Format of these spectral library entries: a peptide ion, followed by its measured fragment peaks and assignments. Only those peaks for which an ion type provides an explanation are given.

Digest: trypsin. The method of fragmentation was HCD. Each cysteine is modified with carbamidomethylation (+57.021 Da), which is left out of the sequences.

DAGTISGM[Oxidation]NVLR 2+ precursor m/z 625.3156
159.08 26 = a2
175.12 32 = y1
187.07 17 = b2
230.11 9 = internal AGT
244.09 11 = b3
327.13 42 = b4-18
345.14 26 = b4
440.21 9 = b5-18
523.27 11 = y10-18^2
641.37 9 = y6-64
705.37 26 = y6
728.40 59 = y7-64
792.40 100 = y7
841.49 27 = y8-64
905.48 41 = y8
ID confidence: highly likely, 90%

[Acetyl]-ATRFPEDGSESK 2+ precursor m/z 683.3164
129.10 35 = y1-18
130.09 29 = y1-17
147.11 37 = y1
216.13 26 = y2-18
234.14 100 = y2
345.18 10 = y3-18
371.20 11 = b3
507.24 51 = y5
518.27 20 = b4
622.26 7 = y6
674.31 61 = precursor-18^2
744.36 24 = b6
848.36 20 = y8
859.39 95 = b7
916.41 10 = b8
995.43 9 = y9
1003.45 24 = b9
1104.49 28 = a10
1132.49 98 = b10
1191.52 11 = a11
1219.52 26 = b11
ID confidence: almost certain, 99%

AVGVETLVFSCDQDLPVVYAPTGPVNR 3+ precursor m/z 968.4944
120.08 3 = imm. F
136.08 5 = imm. Y
169.13 18 = internal PV-28
171.11 3 = b2
175.12 3 = y1
197.13 27 = internal PV
228.13 3 = b3
244.09 2 = internal DQ
263.14 4 = internal VY
296.20 18 = internal PVV
299.21 3 = a4
327.20 2 = b4
357.18 3 = internal QDL
370.71 9 = y7^2
406.22 2 = y8^2
456.25 3 = b5
459.26 5 = internal PVVY
485.28 4 = y4
519.15 3 = internal CDQD
530.30 6 = internal PVVYA
539.28 2 = b6-18
542.30 8 = y5
557.29 3 = b6
635.35 5 = y12^2
642.38 2 = a7
643.35 5 = y6
652.37 10 = b7-18
670.38 15 = b7
722.39 2 = y7-18
723.38 4 = y7-17
740.40 100 = y7
751.44 7 = b8-18
769.45 15 = b8
811.44 35 = y8
916.52 7 = b9
974.50 51 = y9
1073.57 23 = y10
1172.64 6 = y11
1269.69 45 = y12
1521.69 9 = b14
1616.77 3 = b15-18
1617.75 3 = b15-17
1634.77 6 = b15
ID confidence: almost certain, 99%

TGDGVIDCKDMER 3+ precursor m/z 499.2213
131.08 53 = a2
159.08 88 = b2
175.12 85 = y1
272.12 21 = internal DGV
274.10 22 = b3
329.15 19 = internal GDGV
419.68 84 = y6^2
435.20 34 = y3
477.19 42 = y7^2
533.73 67 = y8^2
550.23 53 = y4
583.27 24 = y9^2
611.78 68 = y10^2
669.30 45 = y11^2
678.32 22 = y5
697.80 54 = y12^2
838.35 58 = y6
953.38 100 = y7
1066.47 58 = y8
ID confidence: almost certain, 99%

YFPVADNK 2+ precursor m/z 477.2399
120.08 45 = imm. F
129.10 18 = y1-18
130.09 3 = y1-17
136.08 94 = imm. Y
147.11 9 = y1
169.13 26 = internal PV-28
197.13 19 = internal PV
243.14 2 = y2-18
244.13 5 = y2-17
261.16 30 = y2
268.17 7 = internal PVA
283.14 100 = a2
311.14 10 = b2
322.17 39 = y6^2
376.18 9 = y3
383.19 26 = internal PVAD
430.19 2 = y4-17
447.22 34 = y4
497.23 6 = internal PVADN
546.29 17 = y5
625.33 3 = y6-18
626.31 6 = y6-17
643.34 89 = y6
ID confidence: almost certain, 99%